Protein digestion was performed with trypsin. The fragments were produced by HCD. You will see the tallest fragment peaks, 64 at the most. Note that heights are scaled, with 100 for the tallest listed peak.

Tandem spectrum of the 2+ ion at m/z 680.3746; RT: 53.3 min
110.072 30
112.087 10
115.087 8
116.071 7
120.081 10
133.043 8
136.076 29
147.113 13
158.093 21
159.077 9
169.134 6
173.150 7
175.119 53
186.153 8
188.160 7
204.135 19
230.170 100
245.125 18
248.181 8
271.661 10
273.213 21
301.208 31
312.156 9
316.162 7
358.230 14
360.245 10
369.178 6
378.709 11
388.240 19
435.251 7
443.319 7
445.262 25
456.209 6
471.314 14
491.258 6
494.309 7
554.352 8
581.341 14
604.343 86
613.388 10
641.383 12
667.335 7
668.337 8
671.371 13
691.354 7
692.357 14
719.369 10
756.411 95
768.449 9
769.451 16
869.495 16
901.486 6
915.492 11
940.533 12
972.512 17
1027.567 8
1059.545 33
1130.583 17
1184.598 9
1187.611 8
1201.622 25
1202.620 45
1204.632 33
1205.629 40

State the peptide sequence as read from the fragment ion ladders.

The precursor at m/z 680.3746 with charge 2+ has a neutral mass of 1358.735 Da.

Stepping through the y ions from the C-terminus, beginning from water plus a proton (19.018):
y1 175.119: +156.101 = R
y ion 491.258: +316.139 = possibly C(+57.02) + R
y ion 604.343: +113.085 = L/I
y ion 719.369: +115.026 = D
y ion 915.492: +196.123 = possibly P + V
y ion 972.512: +57.020 = G
y ion 1059.545: +87.033 = S
Final y -> MH+: 300.20 = A with the terminal +229.16

From the N-terminus, the b series, with one proton (1.007) as its origin:
b1 301.208: +300.201 = A with the terminal +229.16
b2 388.240: +87.032 = S
b3 445.262: +57.022 = G
b5 641.383: +196.121 = possibly P + V
b6 756.411: +115.028 = D
b7 869.495: +113.084 = L/I
b8 940.533: +71.038 = A
b9 1027.567: +87.034 = S
From the last b ion to the whole peptide (MH+ - H2O): 314.16 = a gap of unknown composition

Between the cleavages of b 1027.567 and y 175.119, by the precursor mass: 158.06 = possibly A + S, or G + T

Together the steps give [TMT6plex]-ASG<196.121>DLAS<158.06>R, with each open stretch written as its mass. Read L as L or I.

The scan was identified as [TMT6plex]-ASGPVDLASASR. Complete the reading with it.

The gap of 196.121 is PV, calculated 196.121.
The gap of 158.06 is AS, calculated 158.069.
Its calculated mass is 1358.736 Da, and the precursor gives 1358.735.

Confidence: 0.99
Ion assignments:
imm. R-NH3: 112.087
y1-NH3: 158.093
int AS: 159.077
y1: 175.119
intact tag: 230.170
y2-NH3: 245.125
a1: 273.213
b1: 301.208
int PVD: 312.156
y3-NH3: 316.162
a2: 360.245
int GPVD: 369.178
b2: 388.240
b3: 445.262
y5: 491.258
y6: 604.343
a5: 613.388
b5: 641.383
prec-H2O 2+: 671.371
y7: 719.369
b6: 756.411
b7: 869.495
y9: 915.492
b8: 940.533
y10: 972.512
b9: 1027.567
y11: 1059.545